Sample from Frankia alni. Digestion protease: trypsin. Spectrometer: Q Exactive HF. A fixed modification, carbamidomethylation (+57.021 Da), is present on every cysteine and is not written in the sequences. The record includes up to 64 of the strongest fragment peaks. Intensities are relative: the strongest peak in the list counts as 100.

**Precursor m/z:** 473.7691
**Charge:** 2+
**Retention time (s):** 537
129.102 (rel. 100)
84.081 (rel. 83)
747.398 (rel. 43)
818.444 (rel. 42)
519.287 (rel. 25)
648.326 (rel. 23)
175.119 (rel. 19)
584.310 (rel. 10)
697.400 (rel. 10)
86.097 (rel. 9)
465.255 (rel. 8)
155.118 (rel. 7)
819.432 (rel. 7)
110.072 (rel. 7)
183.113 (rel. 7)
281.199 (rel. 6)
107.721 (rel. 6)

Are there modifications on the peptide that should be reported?
Negative.

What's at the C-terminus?
Arginine, i.e. R.

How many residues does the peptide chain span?
It has 9 residues.

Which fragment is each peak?
84.081: imm(K-NH3)
747.398: y7+
519.287: y5+
648.326: y6+
175.119: y1+
86.097: imm(L/I)
465.255: p-NH3++
183.113: b2-NH3+
281.199: b3-H2O+

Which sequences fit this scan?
{"KAVEGSLSR": 0.99}

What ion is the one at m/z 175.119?
m/z 175.119 corresponds to y1+, i.e. the last residue (R), charge 1+.